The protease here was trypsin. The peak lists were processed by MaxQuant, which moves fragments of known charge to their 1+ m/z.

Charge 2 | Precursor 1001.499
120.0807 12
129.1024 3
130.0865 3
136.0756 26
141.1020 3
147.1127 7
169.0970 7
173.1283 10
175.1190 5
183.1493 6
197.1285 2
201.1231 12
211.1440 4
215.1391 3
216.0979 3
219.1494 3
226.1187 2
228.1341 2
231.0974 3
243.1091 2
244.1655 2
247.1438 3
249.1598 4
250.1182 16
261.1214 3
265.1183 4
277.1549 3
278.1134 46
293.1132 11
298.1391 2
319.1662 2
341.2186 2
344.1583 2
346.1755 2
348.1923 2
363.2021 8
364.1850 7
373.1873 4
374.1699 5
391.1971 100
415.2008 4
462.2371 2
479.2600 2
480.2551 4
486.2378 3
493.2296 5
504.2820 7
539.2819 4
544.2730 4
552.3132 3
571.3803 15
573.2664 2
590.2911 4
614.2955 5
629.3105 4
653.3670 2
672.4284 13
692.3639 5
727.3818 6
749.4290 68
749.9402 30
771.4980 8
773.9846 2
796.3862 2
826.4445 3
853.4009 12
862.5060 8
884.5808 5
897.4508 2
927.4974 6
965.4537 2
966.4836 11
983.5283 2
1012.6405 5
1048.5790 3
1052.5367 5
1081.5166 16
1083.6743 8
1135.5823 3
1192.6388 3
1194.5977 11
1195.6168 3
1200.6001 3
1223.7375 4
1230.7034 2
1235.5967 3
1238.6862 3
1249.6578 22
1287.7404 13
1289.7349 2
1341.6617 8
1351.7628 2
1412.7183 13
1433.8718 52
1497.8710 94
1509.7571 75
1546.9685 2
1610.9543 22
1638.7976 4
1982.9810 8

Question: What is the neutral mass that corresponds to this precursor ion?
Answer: It is 2000.983 Da, since (m/z − 1.00728) × 2 gives that value.

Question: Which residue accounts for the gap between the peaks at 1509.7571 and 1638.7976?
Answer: With a residue mass of 129.0426, glutamate (E) matches the gap of 129.0405.

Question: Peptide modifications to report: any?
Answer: No modification to report.

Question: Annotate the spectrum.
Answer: 175.12 y1 +R, 552.31 y4 +ITY, 796.39 y6 +ED, 853.40 y7 +G, 966.48 y8 +L, 1081.52 y9 +D, 1194.60 y10 +L, 1341.66 y11 +F, 1412.72 y12 +A, 1509.76 y13 +P, 1638.80 y14 +E, 201.12 b2 +SI, 364.19 b3 +Y, 493.23 b4 +E, 346.18 b3-H2O, 173.13 a2, 298.14 int(EPA), 544.27 int(PAFLD), 120.08 F immonium, 136.08 Y immonium

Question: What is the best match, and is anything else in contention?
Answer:
#1 SIYEPAFLDLGEDITYR 99%